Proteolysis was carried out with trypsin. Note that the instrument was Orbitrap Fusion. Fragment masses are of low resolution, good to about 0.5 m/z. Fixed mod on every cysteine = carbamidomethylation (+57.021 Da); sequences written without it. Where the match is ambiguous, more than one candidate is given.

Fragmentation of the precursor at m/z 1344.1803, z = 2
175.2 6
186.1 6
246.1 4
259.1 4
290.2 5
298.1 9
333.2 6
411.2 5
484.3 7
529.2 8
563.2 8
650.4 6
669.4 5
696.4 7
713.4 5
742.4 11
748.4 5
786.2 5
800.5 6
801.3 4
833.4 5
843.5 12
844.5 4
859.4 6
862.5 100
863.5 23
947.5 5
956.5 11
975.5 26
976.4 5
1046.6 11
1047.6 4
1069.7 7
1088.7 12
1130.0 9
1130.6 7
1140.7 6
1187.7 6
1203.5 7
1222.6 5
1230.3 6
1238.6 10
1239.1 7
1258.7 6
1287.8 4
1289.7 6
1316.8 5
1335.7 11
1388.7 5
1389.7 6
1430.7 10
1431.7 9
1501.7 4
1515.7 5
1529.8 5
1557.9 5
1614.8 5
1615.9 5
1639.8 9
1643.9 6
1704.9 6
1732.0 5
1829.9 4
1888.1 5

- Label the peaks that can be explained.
  175.2: y1
290.2: y2
411.2: b4-H2O
696.4: b6-NH3
713.4: b6
742.4: y6
800.5: b7
801.3: b7 isotope
843.5: y7
844.5: y7 isotope
956.5: y8
1069.7: y9
1130.0: y20++
1130.6: b10
1140.7: y10
1287.8: y11
1529.8: b14-H2O
1557.9: y14
1732.0: b16
1888.1: y17

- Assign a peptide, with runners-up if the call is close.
  ILSDHFSNTDGNVFAIITPQQVDR
Match probability: 99%
Could also be: n/a